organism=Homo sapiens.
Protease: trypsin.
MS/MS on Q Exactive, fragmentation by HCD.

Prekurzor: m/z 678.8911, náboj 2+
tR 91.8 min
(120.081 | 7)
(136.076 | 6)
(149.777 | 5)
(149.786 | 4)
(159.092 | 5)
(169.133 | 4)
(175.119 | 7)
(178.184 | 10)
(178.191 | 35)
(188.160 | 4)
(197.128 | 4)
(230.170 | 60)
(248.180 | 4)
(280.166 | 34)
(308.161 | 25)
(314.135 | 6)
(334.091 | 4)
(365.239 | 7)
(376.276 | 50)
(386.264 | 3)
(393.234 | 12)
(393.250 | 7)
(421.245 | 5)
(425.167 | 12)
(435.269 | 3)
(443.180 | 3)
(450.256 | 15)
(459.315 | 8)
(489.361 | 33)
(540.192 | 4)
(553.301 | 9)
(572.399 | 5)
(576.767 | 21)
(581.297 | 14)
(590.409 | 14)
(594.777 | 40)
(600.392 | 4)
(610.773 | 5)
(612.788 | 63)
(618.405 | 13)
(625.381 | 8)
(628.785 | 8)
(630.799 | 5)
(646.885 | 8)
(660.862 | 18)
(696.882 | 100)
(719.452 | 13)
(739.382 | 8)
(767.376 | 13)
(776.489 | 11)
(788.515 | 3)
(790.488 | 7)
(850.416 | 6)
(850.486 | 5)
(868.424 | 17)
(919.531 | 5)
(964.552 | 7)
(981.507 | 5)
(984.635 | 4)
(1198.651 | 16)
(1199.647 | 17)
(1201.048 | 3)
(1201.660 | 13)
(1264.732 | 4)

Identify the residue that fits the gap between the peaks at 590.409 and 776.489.
gap=186.080; residue=tryptophan (W); residue mass=186.079

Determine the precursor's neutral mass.
A neutral mass of 1355.768 Da follows from (m/z − 1.00728) × 2.

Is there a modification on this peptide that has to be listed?
Yes. Modification list: a TMT 6/10/11-plex tag on the N-terminus and a TMT 6/10/11-plex tag on K7.

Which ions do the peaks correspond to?
136.076 → Imm-Y
159.092 → Imm-W
230.170 → tag ion
365.239 → a1
376.276 → y1
393.234 → b1
450.256 → b2
489.361 → y2
553.301 → a3
572.399 → y3-H2O
581.297 → b3
590.409 → y3
739.382 → a4
767.376 → b4
776.489 → y4
850.416 → b5-H2O
868.424 → b5
964.552 → y6
981.507 → b6

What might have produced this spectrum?
1. (tmt)-YGMWTIK(tmt): 0.99

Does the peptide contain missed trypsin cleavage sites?
No.

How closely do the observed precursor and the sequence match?
m/z (calc) = 678.8911; error = -0.1 ppm.